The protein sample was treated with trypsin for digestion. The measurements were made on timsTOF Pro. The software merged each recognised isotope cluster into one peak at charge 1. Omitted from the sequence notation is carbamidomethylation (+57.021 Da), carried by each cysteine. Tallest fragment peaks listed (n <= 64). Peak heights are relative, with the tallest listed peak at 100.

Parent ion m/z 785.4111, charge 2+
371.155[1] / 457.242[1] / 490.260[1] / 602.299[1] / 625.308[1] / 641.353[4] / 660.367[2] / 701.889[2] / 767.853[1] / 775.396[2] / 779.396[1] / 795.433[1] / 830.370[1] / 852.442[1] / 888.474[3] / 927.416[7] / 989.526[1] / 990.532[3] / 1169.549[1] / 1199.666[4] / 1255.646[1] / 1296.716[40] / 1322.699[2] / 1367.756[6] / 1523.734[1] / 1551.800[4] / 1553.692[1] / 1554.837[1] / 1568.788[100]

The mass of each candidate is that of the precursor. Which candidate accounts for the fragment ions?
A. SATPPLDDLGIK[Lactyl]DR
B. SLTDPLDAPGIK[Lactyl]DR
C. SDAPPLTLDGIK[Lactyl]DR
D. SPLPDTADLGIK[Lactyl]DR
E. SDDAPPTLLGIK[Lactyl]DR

SDAPPLTLDGIK[Lactyl]DR, candidate C. The b and y ions that match come to 3 for A, 2 for B, 10 for C, 3 for D and 3 for E.

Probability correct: 0.90
Annotation: y3 +K[Lactyl]DR = 490.260 | y5 +GI = 660.367 | y6 +D = 775.396 | y7 +L = 888.474 | y8 +T = 989.526 | y10 +PL = 1199.666 | y11 +P = 1296.716 | y12 +A = 1367.756 | b4 = 371.155 | b8 = 795.433